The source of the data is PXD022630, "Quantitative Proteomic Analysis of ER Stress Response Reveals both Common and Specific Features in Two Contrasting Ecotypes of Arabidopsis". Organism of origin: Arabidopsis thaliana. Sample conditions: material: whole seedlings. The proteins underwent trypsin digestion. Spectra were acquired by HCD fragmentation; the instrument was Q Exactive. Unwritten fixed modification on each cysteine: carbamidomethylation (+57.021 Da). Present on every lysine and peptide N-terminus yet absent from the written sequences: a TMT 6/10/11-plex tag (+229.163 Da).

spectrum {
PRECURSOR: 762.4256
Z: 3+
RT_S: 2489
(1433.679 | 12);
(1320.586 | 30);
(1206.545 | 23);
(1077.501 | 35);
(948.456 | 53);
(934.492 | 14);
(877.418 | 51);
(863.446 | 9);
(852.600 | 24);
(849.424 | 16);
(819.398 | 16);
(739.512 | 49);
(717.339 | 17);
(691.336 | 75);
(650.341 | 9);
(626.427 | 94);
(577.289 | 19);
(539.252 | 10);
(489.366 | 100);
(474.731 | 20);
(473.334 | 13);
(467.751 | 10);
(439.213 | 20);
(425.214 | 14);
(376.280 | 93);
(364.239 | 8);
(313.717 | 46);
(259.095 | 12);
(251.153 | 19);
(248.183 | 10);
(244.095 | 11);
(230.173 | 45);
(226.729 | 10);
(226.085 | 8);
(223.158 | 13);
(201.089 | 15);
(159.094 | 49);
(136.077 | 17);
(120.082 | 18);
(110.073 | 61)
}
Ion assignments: 376.280 = y1 +K, 489.366 = y2 +L, 626.427 = y3 +H, 313.717 = y3 2+, 739.512 = y4 +I, 852.600 = y5 +L, 577.289 = b3 +SME, 691.336 = b4 +N, 877.418 = b5 +W, 948.456 = b6 +A, 1077.501 = b7 +E, 1206.545 = b8 +E, 1320.586 = b9 +N, 1433.679 = b10 +L, 849.424 = a5, 201.089 = int. AE, 223.158 = int. IH-CO, 226.085 = int. EN-H2O, 244.095 = int. EN, 251.153 = int. IH, 259.095 = int. EE, 364.239 = int. LIH, 110.073 = immonium H, 159.094 = immonium W, 230.173 = cleaved tag
Peptide candidates:
  SMENWAEENLLIHLK (99%)
Mods: only the fixed ones | Chemical formula: C97[13C]8H167N23[15N]2O29S | Calculated monoisotopic mass: 2284.2291 Da | Mass error: +11.3 ppm | Intensity explained: 82% | Cleavages seen: 12 of 14 | Order not fixed by the main ion series: S1-E3